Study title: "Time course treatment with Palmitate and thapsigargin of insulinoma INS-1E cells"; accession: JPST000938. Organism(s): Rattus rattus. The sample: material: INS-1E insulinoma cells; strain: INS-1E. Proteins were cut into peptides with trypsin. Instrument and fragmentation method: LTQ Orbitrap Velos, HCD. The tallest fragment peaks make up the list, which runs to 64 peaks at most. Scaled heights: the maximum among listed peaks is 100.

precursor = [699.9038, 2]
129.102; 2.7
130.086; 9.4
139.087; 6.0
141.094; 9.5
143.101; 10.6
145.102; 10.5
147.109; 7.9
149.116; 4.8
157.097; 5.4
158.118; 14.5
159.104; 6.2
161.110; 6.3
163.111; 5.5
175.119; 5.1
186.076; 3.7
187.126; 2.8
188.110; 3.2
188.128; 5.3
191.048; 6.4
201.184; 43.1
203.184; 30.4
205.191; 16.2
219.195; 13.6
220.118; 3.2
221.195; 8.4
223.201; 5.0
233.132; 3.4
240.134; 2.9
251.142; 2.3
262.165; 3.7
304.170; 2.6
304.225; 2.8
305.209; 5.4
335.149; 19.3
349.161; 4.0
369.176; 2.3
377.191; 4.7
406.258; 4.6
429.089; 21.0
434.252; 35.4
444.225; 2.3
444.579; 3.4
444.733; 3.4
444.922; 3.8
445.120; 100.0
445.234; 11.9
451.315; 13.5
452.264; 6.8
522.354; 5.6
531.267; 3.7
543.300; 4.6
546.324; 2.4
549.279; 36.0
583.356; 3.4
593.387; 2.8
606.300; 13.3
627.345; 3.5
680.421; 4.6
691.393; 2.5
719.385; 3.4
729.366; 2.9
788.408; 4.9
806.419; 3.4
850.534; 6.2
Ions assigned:
mz,ion
451.315,y1
522.354,y2
593.387,y3
680.421,y4
850.534,y6
434.252,b1
549.279,b2
606.300,b3
719.385,b4
806.419,b5
531.267,b2-H2O
788.408,b5-H2O
406.258,a1
691.393,precursor-NH3^2+
305.209,cleaved tag
ID: (+304.21)-EDGISAAK(+304.21)
Chance of being right: 0.99
Molecular formula: C46[13C]14H103N15[15N]2O20
Theoretical neutral mass: 1397.7976 Da
Precursor error: -3.2 ppm
Cleavages seen: 7 of 7
Source protein: Guanine nucleotide-binding protein G(o) subunit alpha (Gnao1, P59215)
Protein positions: 25-32
Measured neutral mass: 1397.793 Da
Residues whose order the peaks leave open: none